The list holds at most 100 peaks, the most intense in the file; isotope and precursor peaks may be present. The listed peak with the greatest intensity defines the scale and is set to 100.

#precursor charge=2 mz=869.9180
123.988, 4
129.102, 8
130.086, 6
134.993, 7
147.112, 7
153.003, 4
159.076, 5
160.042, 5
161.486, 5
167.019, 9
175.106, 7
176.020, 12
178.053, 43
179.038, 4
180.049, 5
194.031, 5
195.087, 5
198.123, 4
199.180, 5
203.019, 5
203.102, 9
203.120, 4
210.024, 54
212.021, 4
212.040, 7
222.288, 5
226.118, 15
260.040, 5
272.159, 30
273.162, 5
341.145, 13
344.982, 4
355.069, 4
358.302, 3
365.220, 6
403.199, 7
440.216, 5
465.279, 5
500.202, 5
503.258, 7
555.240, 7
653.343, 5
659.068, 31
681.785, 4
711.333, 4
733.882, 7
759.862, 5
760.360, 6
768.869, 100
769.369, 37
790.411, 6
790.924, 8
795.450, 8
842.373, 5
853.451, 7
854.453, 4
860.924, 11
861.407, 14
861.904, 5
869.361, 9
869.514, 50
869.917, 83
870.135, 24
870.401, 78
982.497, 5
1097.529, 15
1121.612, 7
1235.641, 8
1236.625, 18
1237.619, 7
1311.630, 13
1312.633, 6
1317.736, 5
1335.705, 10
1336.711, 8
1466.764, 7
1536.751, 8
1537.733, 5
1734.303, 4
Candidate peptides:
  TTPQDVDESIC(+57.02)KFAK (99%)
Mods: carbamidomethylation on C11 | Theoretical neutral mass: 1737.8244 Da
Peak annotations: y13²⁺ = 768.869, precursor²⁺ = 869.917, y13²⁺ 13C = 769.369, a3 = 272.159, y9 = 1097.529, precursor-NH3²⁺ = 861.407, y11 = 1311.630, internal PQD = 341.145, precursor-H2O²⁺ = 860.924, b2 = 203.102, y1-H2O = 129.102, y13 = 1536.751, internal PQDVD = 555.240, a2 = 175.106, y7 = 853.451, y1 = 147.112, y1-NH3 = 130.086, y11 13C = 1312.633, y13-NH3²⁺ = 760.360, y3 = 365.220, y13 13C = 1537.733, y8 = 982.497, y5 = 653.343, internal PQDV = 440.216, y13-H2O²⁺ = 759.862, a3 13C = 273.162, precursor-NH3²⁺ 13C = 861.904, y12-H2O²⁺ = 711.333, y7 13C = 854.453

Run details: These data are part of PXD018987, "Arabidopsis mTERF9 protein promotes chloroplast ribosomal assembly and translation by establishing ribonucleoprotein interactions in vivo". The sample comes from Arabidopsis thaliana. The data come from Q Exactive.